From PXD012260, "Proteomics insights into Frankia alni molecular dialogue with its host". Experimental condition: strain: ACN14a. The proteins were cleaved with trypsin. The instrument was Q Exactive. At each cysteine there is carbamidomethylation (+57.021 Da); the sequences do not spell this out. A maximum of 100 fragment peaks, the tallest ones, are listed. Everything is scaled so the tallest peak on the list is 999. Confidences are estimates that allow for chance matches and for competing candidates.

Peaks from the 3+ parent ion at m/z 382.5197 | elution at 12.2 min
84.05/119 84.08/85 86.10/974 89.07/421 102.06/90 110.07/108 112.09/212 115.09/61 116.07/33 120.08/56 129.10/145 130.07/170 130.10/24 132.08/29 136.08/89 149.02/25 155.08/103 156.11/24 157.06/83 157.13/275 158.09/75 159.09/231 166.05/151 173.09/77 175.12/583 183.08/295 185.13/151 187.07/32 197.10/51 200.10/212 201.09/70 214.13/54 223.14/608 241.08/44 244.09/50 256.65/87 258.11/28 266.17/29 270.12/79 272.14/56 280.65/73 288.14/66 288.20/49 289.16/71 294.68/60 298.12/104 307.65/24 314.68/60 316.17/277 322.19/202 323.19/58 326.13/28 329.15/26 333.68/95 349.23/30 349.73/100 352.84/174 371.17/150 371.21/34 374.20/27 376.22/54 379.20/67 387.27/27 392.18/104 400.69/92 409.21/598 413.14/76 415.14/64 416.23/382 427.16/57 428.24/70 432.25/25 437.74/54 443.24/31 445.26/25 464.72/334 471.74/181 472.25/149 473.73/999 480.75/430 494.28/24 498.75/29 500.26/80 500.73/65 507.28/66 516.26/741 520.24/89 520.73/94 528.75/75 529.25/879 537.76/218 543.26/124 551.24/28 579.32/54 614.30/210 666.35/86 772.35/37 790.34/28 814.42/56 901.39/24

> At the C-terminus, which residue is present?
Arginine (R).

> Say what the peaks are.
- imm E-H2O, 84.05
- imm E, 102.06
- imm R-NH3, 112.09
- y1-NH3, 158.09
- imm W, 159.09
- y1, 175.12
- b2-NH3, 183.08
- internal AD, 187.07
- b2, 200.10
- y3^2, 223.14
- internal QE, 258.11
- y2-NH3, 272.14
- y4^2, 280.65
- y2, 289.16
- y5-NH3^2, 307.65
- y5^2, 316.17
- b3, 329.15
- y6-NH3^2, 400.69
- y6^2, 409.21
- y3-NH3, 428.24
- y3, 445.26
- y7-H2O^2, 464.72
- y7^2, 473.73
- y8-H2O^2, 528.75
- y8-NH3^2, 529.25
- y8^2, 537.76
- y4-NH3, 543.26
- y5-NH3, 614.30

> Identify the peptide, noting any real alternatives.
{"AQEWADRNR": "99%"}

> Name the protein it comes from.
Maltokinase (FRAAL5901, Q0RDE3), residues 385 to 393.

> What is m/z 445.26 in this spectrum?
m/z 445.26 is identified as y3, representing the last 3 residues (RNR), charge 1+.